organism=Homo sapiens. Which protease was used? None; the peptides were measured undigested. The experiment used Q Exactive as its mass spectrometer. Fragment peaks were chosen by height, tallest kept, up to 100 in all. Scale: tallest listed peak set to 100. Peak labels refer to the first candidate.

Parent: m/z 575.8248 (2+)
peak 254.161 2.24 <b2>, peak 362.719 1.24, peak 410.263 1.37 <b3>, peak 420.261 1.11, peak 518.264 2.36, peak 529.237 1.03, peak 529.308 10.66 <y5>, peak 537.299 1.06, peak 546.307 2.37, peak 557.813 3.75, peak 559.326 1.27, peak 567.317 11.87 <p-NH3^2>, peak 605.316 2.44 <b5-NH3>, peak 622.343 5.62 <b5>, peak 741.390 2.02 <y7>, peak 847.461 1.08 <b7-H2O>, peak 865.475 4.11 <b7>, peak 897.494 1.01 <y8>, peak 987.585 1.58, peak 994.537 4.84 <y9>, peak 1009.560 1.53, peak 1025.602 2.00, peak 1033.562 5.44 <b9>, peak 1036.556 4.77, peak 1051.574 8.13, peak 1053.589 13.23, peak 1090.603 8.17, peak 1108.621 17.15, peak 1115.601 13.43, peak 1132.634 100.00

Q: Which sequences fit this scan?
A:
* RPRPDSRPAV (99%)

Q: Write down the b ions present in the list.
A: b2, b3, b5, b7 and b9.

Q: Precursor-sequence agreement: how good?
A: The calculated m/z equals 575.8256; accordingly, the error equals -1.4 ppm.

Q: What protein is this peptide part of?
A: Protein PRRC2C (PRRC2C, Q9Y520), residues 1150 to 1159.

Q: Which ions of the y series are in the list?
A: y5, y7, y8 and y9.